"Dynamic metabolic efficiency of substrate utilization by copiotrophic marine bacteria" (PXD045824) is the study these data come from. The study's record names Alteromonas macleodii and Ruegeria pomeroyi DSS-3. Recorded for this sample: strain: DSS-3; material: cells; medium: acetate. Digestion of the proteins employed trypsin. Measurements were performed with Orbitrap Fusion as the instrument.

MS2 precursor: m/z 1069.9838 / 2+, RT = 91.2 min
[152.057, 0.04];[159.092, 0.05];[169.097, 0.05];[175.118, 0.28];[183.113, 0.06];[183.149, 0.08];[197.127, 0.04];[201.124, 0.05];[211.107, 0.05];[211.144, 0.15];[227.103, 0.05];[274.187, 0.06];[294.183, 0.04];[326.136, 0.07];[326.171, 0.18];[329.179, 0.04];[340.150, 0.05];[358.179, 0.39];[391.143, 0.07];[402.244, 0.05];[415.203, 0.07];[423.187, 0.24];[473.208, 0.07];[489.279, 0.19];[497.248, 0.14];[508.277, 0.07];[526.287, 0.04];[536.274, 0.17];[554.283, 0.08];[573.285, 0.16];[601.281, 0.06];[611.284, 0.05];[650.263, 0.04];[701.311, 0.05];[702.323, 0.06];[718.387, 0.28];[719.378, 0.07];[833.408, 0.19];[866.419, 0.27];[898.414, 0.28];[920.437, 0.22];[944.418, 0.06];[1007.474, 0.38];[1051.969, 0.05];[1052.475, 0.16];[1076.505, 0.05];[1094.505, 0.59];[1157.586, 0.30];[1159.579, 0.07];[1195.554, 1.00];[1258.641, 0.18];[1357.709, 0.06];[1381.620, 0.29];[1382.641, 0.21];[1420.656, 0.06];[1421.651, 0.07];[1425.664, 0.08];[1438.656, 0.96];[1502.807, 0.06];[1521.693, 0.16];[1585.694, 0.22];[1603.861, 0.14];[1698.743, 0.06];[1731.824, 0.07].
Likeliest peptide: EVDPLM[+15.9949]GWTSSSDTQSQVR - 99%
PTMs: oxidation on M6
Molecular formula: C88H139N25O35S
Precursor mass error: -2.6 ppm
Backbone bonds with an ion: 14 of 18
From protein: NADH-ubiquinone oxidoreductase family protein (SPO0482, Q5LW61)
Location: 34-52
Species: Ruegeria pomeroyi
Fragment assignments:
  159.092 imm(W)
  175.118 y1
  183.149 internal PL-CO
  201.124 a2
  211.107 b2-H2O
  211.144 internal PL
  274.187 y2
  326.136 b3-H2O
  326.171 internal DPL
  358.179 internal PLM[+15.9949]
  391.143 internal M[+15.9949]GW
  402.244 y3
  415.203 internal PLM[+15.9949]G
  423.187 b4-H2O
  473.208 internal DPLM[+15.9949]
  489.279 y4
  526.287 a5
  536.274 b5-H2O
  554.283 b5
  601.281 internal PLM[+15.9949]GW
  701.311 b6
  702.323 internal PLM[+15.9949]GWT
  718.387 y6
  833.408 y7
  866.419 y16-CH4SO^2
  898.414 y16^2
  920.437 y8
  944.418 b8
  1007.474 y9
  1076.505 y10-H2O
  1094.505 y10
  1195.554 y11
  1381.620 y12
  1420.656 y13-H2O
  1421.651 y13-H2O+i
  1438.656 y13
  1521.693 y14-CH4SO
  1585.694 y14
  1731.824 y16-CH4SO